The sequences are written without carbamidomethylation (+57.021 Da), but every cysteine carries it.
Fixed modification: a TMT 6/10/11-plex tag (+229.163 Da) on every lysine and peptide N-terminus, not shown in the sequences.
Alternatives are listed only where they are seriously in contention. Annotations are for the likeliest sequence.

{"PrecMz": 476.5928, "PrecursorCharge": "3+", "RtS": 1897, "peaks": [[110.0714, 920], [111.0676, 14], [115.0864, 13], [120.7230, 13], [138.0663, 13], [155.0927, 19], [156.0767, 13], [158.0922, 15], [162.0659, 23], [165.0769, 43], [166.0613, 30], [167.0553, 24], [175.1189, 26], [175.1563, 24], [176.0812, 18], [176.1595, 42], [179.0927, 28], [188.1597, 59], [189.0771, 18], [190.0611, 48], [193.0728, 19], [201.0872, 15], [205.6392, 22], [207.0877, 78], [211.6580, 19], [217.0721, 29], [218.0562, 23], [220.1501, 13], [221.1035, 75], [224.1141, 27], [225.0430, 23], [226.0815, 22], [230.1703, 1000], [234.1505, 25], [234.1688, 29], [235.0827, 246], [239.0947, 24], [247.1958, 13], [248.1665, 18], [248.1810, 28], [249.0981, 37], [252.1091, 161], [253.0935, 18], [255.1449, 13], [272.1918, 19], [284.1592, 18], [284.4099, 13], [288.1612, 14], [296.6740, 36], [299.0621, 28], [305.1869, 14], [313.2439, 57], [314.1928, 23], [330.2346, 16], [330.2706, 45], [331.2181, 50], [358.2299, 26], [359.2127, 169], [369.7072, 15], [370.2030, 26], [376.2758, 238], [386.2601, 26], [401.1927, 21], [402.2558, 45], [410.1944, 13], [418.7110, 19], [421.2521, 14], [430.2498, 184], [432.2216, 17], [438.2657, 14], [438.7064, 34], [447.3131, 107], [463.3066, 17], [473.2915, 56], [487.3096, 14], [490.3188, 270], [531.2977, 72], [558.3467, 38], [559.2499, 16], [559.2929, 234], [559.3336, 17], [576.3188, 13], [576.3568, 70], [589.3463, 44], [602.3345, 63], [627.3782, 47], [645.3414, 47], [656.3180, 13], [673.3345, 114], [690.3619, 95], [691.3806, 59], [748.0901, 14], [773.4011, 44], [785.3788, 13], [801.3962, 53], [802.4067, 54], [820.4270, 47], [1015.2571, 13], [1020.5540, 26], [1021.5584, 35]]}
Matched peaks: 110.0714 = imm H, 230.1703 = intact tag, 314.1928 = y3^2+, 331.2181 = a1, 359.2127 = b1, 369.7072 = y4-17^2+, 376.2758 = y1, 402.2558 = a2, 430.2498 = b2, 473.2915 = y2-17, 490.3188 = y2, 531.2977 = a3, 559.2929 = b3, 627.3782 = y3, 645.3414 = a4, 673.3345 = b4, 773.4011 = a5, 801.3962 = b5, 802.4067 = b5 13C
Candidate: EAENQHNK
Confidence: 99%
Elemental formula: C54[13C]8H100N16[15N]2O20
Theoretical neutral mass: 1426.7570 Da
Precursor mass error: -0.3 ppm
Bond coverage: 7 of 7
From protein: Beta-1,4-glucuronyltransferase 1 (B4GAT1, O43505)
Protein's organism: Homo sapiens

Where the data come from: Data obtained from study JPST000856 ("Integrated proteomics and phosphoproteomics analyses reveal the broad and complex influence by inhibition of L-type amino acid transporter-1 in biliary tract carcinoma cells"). The sample analysed here came from Homo sapiens. The protease used was trypsin. Spectra from Q Exactive.